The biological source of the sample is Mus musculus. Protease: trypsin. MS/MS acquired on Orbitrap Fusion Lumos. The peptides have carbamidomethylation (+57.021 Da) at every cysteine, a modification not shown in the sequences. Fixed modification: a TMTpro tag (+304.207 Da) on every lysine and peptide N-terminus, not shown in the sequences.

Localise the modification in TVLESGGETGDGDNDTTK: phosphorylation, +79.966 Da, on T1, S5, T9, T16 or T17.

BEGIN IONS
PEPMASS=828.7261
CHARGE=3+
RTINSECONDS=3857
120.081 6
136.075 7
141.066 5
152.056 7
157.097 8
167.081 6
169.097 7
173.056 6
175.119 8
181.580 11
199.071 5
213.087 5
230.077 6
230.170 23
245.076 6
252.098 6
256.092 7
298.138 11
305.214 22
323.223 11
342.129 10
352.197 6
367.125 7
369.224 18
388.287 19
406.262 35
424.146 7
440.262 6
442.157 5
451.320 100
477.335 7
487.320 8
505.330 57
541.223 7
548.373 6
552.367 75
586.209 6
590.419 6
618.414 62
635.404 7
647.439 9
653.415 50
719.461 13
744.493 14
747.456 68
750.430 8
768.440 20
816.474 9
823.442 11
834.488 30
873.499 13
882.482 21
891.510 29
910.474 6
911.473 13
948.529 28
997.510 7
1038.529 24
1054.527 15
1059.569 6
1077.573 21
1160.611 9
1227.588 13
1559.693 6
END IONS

The ions b5 at 834.488, b6 at 891.510 and b7 at 948.529 fit T9 and not S5. Judged by y3 at 653.415, y4 at 768.440 and y5 at 882.482, the fit is to T9 and not to T16. A fit to b2 at 505.330, b3 at 618.414 and b4 at 747.456 is obtained with T9 and not with T1. The modified site is T9, giving TVLESGGET(+79.97)GDGDNDTTK.

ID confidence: very high
Fragment assignments: 451.320: y1; 552.367: y2; 747.456: b4; 618.414: b3; 505.330: b2; 653.415: y3; 406.262: b1; 834.488: b5; 891.510: b6; 948.529: b7; 305.214: cleaved tag; 1077.573: b8; 882.482: y5; 768.440: y4; 1054.527: y7; 873.499: b6-H2O; 719.461: a4; 1160.611: b9-H3PO4; 816.474: b5-H2O; 750.430: y4-H2O; 487.320: b2-H2O; 997.510: y6; 477.335: a2; 635.404: y3-H2O; 230.077: int(DN); 1059.569: b8-H2O; 590.419: a3; 173.056: int(GD)